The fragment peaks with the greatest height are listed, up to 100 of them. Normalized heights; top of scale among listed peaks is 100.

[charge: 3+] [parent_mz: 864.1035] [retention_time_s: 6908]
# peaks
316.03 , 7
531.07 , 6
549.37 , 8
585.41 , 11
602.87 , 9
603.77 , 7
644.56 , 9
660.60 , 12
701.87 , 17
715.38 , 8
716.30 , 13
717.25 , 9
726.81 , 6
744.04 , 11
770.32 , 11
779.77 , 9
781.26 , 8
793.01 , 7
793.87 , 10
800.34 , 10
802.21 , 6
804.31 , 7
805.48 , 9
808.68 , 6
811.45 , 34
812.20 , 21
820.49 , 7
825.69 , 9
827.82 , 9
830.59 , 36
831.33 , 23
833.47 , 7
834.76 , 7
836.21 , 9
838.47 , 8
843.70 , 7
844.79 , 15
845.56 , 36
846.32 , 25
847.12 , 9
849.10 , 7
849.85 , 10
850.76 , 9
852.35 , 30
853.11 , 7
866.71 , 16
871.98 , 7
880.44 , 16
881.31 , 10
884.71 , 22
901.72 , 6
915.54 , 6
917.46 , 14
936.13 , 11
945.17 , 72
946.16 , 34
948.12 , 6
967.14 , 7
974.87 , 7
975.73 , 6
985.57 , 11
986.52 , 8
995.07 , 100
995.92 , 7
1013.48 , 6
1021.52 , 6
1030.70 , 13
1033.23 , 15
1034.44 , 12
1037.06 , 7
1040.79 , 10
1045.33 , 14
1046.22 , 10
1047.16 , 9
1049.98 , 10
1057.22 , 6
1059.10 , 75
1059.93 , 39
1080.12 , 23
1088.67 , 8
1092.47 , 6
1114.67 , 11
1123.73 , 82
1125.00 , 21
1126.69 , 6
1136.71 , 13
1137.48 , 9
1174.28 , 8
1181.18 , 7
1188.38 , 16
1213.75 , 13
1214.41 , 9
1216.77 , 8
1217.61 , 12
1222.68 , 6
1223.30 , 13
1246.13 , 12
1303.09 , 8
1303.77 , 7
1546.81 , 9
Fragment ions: y5 at 531.07; y8 at 845.56; y10 at 1045.33; y11 at 1174.28; y14 2+ at 715.38; y15 2+ at 779.77; y16 2+ at 844.79; y17 2+ at 880.44; y18 2+ at 945.17; y20 2+ at 1059.10; y21 2+ at 1123.73; y22 2+ at 1188.38; y23 2+ at 1216.77; y23 3+ at 811.45; y24 3+ at 830.59; b8 at 831.33; b10 at 1033.23; b16 2+ at 808.68; b18 2+ at 901.72; b20 2+ at 1030.70; b21 2+ at 1080.12; b22 2+ at 1136.71; b24 2+ at 1222.68; y19-H2O 2+ at 985.57; y12 2+ or b19 3+ at 644.56; y7-H2O or y15-H2O 2+ at 770.32; y10 13C at 1046.22
Peptide matches:
* TGGEEEVEAMKAALEAEGKEVLATK (99%)
Modified residues: none | Theoretical neutral mass: 2589.2844 Da | Precursor error: +1.7 ppm | Cleavages seen: 19 of 24 | Protein match: 5,10-methylenetetrahydrofolate reductase (CPZ25_011930, A0A4P9C970) | Neutral mass: 2589.289 Da

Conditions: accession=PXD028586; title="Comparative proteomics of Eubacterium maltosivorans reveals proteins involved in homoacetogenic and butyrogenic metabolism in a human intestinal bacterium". Species of origin: Eubacterium maltosivorans. Conditions of this sample: material: cells; time: late exponential phase. The proteins were cleaved with trypsin. The fragmentation method was CID, and the measurements were made on LTQ Orbitrap. MS2 resolution: low (0.5 m/z tolerance).